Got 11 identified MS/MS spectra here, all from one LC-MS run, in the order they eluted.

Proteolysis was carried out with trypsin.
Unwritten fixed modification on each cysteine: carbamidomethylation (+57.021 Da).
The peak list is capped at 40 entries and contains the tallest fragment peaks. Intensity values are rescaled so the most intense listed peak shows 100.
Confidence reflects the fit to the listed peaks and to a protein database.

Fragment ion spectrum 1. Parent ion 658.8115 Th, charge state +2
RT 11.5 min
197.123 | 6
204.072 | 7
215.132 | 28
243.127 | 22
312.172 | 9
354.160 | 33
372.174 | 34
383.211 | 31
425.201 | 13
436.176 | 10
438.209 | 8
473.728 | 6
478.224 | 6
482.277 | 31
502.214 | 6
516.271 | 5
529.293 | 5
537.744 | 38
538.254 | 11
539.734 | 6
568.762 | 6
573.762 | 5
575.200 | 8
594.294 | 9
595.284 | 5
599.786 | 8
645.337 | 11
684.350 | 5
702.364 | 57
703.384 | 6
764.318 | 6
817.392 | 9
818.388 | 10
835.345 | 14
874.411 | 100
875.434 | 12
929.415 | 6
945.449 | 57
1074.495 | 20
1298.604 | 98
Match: ELEAGDGYVAHR, confident, 99%
Fragment annotation:
y2 312.172
b3-H2O 354.160
b3 372.174
y3 383.211
b4-H2O 425.201
y4 482.277
y10++ 537.744
y11++ 594.294
y5 645.337
y6 702.364
y7 817.392
b8 835.345
y8 874.411
y9 945.449
y10 1074.495

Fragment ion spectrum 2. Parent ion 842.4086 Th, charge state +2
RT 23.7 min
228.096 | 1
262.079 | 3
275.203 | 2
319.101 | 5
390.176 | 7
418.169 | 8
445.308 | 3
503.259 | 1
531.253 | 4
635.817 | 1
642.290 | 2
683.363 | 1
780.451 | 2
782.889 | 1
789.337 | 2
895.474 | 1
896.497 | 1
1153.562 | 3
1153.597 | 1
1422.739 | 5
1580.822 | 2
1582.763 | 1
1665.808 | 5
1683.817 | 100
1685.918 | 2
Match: TCGVIEEDTAYGIKK, confident, 99%
Fragment annotation:
b2 262.079
y2 275.203
b3 319.101
a4 390.176
b4 418.169
y4 445.308
a5 503.259
b5 531.253
b6-H2O 642.290
y12++ 683.363
y7 780.451
y14-H2O++ 782.889
b7 789.337
y8 895.474
y10 1153.562
y13 1422.739
y14 1582.763

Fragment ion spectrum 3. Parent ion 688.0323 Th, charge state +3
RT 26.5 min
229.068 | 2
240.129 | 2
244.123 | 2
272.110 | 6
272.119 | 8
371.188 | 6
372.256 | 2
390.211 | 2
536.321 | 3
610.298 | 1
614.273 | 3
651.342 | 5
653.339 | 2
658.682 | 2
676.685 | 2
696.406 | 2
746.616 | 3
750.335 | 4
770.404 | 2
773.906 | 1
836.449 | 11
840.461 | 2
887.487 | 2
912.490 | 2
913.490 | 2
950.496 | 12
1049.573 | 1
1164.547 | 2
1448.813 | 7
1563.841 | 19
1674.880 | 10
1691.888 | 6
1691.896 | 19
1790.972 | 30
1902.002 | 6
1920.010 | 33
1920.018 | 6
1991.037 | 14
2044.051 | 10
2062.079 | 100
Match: AAEVQDGKITVNGKDYVVR, confident, 99%
Fragment annotation:
a3 244.123
b3 272.119
b4 371.188
y4 536.321
b6 614.273
y5 651.342
y12++ 696.406
y14-NH3++ 773.906
y7 836.449
y16-NH3++ 887.487
b9 912.490
y8 950.496
y9 1049.573
y13 1448.813
y14 1563.841
y15-NH3 1674.880
y15 1691.896
y16 1790.972
y17-H2O 1902.002
y17 1920.018
y18 1991.037
p 2062.079

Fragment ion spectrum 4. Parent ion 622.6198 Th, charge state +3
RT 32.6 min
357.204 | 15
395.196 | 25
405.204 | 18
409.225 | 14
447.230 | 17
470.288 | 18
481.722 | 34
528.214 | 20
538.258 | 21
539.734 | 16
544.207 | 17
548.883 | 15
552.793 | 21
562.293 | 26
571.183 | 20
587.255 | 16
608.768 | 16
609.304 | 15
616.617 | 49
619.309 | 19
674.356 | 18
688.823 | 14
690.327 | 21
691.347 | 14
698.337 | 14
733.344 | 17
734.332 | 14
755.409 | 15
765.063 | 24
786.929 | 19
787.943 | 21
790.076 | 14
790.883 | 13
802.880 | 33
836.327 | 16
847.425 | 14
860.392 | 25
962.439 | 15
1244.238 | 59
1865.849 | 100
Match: FDDIKDIDDVNEYHK, confident, 99%
Fragment annotation:
y6++ 395.196
y3 447.230
b8++ 481.722
p-H2O+++ 616.617
b5 619.309
y5 690.327
b6 734.332
b7 847.425
b14++ 860.392
b8 962.439
p 1865.849

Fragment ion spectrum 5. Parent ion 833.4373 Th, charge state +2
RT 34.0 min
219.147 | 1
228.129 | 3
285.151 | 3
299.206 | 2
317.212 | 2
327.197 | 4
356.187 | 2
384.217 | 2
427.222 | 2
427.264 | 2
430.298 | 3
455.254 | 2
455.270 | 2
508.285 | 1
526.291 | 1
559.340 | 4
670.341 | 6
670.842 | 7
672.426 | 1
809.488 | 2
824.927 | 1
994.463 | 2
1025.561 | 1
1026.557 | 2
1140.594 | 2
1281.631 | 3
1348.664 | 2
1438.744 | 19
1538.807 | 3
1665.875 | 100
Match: GAVVGAADSEHIELVAK, confident, 99%
Fragment annotation:
b3 228.129
y3-H2O 299.206
y3 317.212
b4 327.197
b5 384.217
a6 427.264
y4 430.298
b6 455.254
b7-H2O 508.285
b7 526.291
y5 559.340
y13++ 670.341
y13++ 13C 670.842
y6 672.426
y7 809.488
p-NH3++ 824.927
b11 994.463
y9 1025.561
y10 1140.594
y14 1438.744
p 1665.875

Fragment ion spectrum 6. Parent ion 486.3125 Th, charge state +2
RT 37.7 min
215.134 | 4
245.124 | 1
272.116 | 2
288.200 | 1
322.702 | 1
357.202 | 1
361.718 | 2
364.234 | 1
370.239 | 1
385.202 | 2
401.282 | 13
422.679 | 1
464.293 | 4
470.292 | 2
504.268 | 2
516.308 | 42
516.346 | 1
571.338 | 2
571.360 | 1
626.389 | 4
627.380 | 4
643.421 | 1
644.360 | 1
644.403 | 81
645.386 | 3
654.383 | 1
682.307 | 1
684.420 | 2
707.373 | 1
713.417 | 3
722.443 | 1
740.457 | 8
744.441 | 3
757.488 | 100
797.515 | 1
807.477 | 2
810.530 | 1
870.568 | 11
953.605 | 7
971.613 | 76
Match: TLLKDILR, confident, 99%
Fragment annotation:
b2 215.134
y2 288.200
y5++ 322.702
y6-H2O++ 370.239
y3 401.282
int. LLKD 470.292
y4 516.308
b5 571.338
y5-H2O 626.389
y5-NH3 627.380
y5 644.403
b6 684.420
y6-NH3 740.457
y6 757.488
y7 870.568
p 971.613

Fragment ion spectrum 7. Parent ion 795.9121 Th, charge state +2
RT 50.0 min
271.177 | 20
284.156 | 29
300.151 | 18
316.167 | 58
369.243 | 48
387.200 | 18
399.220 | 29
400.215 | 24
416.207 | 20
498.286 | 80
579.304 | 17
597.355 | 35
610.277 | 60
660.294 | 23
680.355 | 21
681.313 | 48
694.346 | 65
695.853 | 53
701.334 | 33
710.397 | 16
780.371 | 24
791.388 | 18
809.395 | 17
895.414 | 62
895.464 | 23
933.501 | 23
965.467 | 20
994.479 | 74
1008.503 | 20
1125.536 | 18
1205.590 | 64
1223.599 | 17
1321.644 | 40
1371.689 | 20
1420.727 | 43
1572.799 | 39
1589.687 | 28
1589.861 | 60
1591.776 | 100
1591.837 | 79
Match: AVVVEVNAETDFVAK, confident, 99%
Fragment annotation:
b4 369.243
b5 498.286
y5 579.304
b6 597.355
y6 680.355
y7-H2O 791.388
y7 809.395
y9 994.479
y12 1321.644
y13 1420.727

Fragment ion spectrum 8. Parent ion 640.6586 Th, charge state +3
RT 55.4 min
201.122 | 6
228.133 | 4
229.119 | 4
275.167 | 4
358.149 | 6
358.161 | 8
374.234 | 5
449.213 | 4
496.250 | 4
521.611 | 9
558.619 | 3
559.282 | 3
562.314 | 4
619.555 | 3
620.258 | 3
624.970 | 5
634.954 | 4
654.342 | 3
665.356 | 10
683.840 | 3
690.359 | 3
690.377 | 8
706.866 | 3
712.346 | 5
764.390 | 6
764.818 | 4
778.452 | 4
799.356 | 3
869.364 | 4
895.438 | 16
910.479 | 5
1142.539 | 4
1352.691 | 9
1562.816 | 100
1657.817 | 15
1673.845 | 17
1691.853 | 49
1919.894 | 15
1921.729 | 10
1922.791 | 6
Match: DIEPIDKEAMLQYVQK, probable, 90%
Fragment annotation:
a2 201.122
int. VQ 228.133
b2 229.119
y2 275.167
b3 358.161
y3 374.234
y13+++ 521.611
int. PIDKEA 654.342
y5 665.356
b12-NH3++ 683.840
y6 778.452
b10 1142.539
y11 1352.691
y13 1562.816
y14-H2O 1673.845
y14 1691.853

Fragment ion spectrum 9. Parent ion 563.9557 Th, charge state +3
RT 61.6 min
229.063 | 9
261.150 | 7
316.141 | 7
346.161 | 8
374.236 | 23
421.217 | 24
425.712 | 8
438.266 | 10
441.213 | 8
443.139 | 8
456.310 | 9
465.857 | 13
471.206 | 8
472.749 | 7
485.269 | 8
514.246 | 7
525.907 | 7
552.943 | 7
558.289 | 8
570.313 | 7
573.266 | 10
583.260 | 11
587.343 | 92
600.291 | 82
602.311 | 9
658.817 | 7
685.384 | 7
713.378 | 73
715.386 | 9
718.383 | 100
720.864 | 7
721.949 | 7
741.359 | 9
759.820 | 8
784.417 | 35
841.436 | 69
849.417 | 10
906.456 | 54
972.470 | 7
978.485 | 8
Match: KENLDIAGMMNVLNK, confident, 99%
Fragment annotation:
y2 261.150
y3 374.236
b8++ 421.217
b4 485.269
p-NH3+++ 558.289
y5-NH3 570.313
b5-NH3 583.260
y5 587.343
b5 600.291
b12++ 658.817
a6 685.384
b6 713.378
y6 718.383
b7 784.417
b8 841.436
y7 849.417
y8 906.456
b9 972.470

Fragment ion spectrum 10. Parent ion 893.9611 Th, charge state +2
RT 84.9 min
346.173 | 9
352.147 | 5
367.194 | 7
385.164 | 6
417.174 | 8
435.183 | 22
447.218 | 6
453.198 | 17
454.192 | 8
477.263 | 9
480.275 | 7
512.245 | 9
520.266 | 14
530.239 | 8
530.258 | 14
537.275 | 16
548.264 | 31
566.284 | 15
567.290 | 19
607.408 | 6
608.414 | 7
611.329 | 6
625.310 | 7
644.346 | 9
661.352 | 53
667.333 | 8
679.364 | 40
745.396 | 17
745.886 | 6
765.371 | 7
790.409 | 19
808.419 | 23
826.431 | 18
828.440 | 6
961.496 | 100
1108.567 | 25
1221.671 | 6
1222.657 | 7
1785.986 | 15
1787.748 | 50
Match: TTYSLLFPVNEDFLK, probable, 90%
Fragment annotation:
int. TYS 352.147
b4-H2O 435.183
b4 453.198
b5-H2O 548.264
b5 566.284
y10++ 611.329
b6-H2O 661.352
b6 679.364
y6 765.371
b7-H2O 808.419
b7 826.431
y8 961.496
y9 1108.567

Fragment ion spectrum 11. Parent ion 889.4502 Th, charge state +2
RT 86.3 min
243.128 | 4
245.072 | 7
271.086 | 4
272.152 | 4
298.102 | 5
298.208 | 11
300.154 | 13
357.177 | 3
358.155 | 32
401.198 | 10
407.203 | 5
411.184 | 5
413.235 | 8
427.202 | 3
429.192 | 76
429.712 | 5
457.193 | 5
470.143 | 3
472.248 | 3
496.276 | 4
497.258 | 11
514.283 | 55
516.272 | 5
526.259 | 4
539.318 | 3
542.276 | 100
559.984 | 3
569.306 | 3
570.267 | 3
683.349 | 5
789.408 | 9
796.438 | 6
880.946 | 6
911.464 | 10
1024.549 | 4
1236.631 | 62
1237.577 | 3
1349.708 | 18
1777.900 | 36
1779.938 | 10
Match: LEDALPDLDILYMTR, confident, 99%
Fragment annotation:
b2 243.128
int. DAL 300.154
b3 358.155
a4 401.198
y3 407.203
b4-H2O 411.184
b4 429.192
a5 514.283
b5 542.276
y4 570.267
y5 683.349
y6 796.438
p-NH3++ 880.946
y7 911.464
y8 1024.549
y10 1236.631
y11 1349.708
p 1777.900